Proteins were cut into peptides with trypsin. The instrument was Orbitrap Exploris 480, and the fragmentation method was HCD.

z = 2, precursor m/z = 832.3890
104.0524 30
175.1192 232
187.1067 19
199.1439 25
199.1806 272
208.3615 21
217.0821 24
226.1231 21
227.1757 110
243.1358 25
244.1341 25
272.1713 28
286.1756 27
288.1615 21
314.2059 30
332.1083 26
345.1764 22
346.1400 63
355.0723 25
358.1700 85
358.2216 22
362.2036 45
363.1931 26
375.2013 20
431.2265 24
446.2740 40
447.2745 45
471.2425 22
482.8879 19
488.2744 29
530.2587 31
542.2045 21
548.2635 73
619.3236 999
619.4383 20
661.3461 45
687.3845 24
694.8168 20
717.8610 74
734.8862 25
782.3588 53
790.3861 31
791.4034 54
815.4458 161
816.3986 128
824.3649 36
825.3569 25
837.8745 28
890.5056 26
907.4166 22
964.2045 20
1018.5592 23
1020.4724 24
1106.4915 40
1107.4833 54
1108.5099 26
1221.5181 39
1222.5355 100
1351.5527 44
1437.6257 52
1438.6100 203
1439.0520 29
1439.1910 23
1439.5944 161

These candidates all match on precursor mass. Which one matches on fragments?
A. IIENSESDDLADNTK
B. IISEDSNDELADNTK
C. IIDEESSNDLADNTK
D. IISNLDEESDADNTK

Which one? B, IISEDSNDELADNTK. Tally of matched b and y ions: 6 for A, 9 for B, 6 for C and 5 for D.

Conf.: very strong
Fragment matches: a2 = 199.1806, b2 = 227.1757, y5 = 548.2635, y13 = 1437.6257, y6 = 661.3461, y3 = 362.2036, y10 = 1106.4915, y11 = 1221.5181, y5-H2O = 530.2587, y7 = 790.3861, b3 = 314.2059, y3-NH3 = 345.1764